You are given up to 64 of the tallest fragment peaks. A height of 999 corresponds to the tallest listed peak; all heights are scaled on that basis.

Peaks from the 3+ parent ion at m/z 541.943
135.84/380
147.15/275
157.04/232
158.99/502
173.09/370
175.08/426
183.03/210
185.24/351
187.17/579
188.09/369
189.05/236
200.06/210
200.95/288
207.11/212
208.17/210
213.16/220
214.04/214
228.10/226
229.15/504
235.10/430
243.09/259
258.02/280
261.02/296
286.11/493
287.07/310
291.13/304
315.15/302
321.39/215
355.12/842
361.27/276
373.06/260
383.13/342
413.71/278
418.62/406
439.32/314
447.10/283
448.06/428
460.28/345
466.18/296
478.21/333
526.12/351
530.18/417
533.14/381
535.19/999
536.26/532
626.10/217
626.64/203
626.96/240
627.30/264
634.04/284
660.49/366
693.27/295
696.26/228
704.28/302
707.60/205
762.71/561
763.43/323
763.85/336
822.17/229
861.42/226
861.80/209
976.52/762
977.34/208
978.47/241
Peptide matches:
  VWSFKDVNLSSGER (almost certain, 99%)
Modifications: none; Formula: C72H110N20O23; Theoretical neutral mass: 1622.8053 Da; Bond coverage: 7 of 13; Observed mass: 1622.807 Da
Peak identities:
ion	m/z
y(1)-H2O+	157.04
imm. W	158.99
y(1)+	175.08
a(2)+	258.02
b(2)+	286.11
y(3)+	361.27
y(12)+++	447.10
y(4)+	448.06
y(5)+	535.19
y(11)++	626.64
y(8)+	861.42
y(9)+ or b(8)+	976.52

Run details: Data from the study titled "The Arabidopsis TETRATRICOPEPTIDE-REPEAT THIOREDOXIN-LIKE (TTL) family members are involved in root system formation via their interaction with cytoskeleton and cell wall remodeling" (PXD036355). Origin (species): Arabidopsis thaliana. Recorded for this sample: material: seedlings (2-week-old); extract: anti-GFP immunoprecipitate. The protein sample was treated with trypsin for digestion. Spectra from Orbitrap Fusion. Fragment tolerance: 0.5 m/z.